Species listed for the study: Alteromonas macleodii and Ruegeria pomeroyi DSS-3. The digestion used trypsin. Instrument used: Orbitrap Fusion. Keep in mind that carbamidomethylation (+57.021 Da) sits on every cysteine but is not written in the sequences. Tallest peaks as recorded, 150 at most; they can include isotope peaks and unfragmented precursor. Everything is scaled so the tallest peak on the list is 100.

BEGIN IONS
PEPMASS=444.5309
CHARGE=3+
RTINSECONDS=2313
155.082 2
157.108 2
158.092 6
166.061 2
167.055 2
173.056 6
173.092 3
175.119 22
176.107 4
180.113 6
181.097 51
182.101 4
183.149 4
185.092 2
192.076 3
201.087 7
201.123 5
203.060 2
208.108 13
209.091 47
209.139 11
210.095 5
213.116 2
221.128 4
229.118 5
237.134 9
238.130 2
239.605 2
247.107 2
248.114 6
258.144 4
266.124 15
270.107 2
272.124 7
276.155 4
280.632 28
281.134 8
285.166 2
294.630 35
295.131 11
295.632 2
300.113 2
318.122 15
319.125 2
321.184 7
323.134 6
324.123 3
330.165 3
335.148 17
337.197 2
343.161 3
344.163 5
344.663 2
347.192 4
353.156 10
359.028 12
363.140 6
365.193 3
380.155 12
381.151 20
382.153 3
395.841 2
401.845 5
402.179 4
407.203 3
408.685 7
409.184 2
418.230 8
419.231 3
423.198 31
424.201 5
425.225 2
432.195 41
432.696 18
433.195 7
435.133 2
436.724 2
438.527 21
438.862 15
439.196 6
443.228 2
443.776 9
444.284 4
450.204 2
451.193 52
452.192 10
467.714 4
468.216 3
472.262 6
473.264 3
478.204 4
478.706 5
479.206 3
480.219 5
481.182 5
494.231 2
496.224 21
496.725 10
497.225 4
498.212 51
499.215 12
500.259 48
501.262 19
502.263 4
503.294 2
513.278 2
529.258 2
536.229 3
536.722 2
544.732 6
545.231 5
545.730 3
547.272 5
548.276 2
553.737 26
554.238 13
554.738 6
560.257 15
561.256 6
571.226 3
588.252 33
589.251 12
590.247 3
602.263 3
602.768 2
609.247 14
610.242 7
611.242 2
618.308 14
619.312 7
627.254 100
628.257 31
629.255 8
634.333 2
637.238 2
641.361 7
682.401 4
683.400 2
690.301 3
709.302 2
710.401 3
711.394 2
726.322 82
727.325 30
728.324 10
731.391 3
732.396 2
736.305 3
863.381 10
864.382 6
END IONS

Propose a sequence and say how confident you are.
QPDGAHVEYCR
Match probability: 99%
Next best: none

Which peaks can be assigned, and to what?
175.12  y1
335.15  y2
498.21  y3
627.25  y4
726.32  y5
863.38  y6
432.20  y6++
467.71  y7++
496.22  y8++
553.74  y9++
602.26  y10++
401.85  y10+++
157.11  y1-H2O
158.09  y1-NH3
318.12  y2-NH3
481.18  y3-NH3
609.25  y4-H2O
709.30  y5-NH3
544.73  y9-H2O++
208.11  b2-H2O
209.09  b2-NH3
323.13  b3-H2O
380.16  b4-H2O
451.19  b5-H2O
588.25  b6-H2O
294.63  b6-H2O++
344.16  b7-H2O++
408.69  b8-H2O++
438.53  parent-H2O+++
173.06  internal DG
201.12  internal VE-CO
209.14  internal HV-CO
229.12  internal VE
237.13  internal HV
266.12  internal GAH
270.11  internal PDG
365.19  internal GAHV
381.15  internal DGAH
478.20  internal PDGAH
210.10  b2-NH3 M+1
295.13  b6-H2O++ M+1
295.63  b6-H2O++ M+2
319.13  y2-NH3 M+1
344.66  b7-H2O++ M+1
382.15  internal DGAH M+1
402.18  y10+++ M+1
409.18  b8-H2O++ M+1
432.70  y6++ M+1
433.20  y6++ M+2
438.86  parent-H2O+++ M+1
439.20  parent-H2O+++ M+2
452.19  b5-H2O M+1
468.22  y7++ M+1
496.73  y8++ M+1
497.23  y8++ M+2
499.22  y3 M+1
545.23  y9-H2O++ M+1
545.73  y9-H2O++ M+2
554.24  y9++ M+1
554.74  y9++ M+2
589.25  b6-H2O M+1
602.77  y10++ M+1
628.26  y4 M+1
629.26  y4 M+2
727.33  y5 M+1
728.32  y5 M+2
864.38  y6 M+1
Likely co-fragmented peptide: RQASGPIAEAAEK (3+, m/z 443.24): y2 276.16, b2 285.17, y3 347.19, y4 418.23, b5 500.26, y5 547.27, y6 618.31, y7 731.39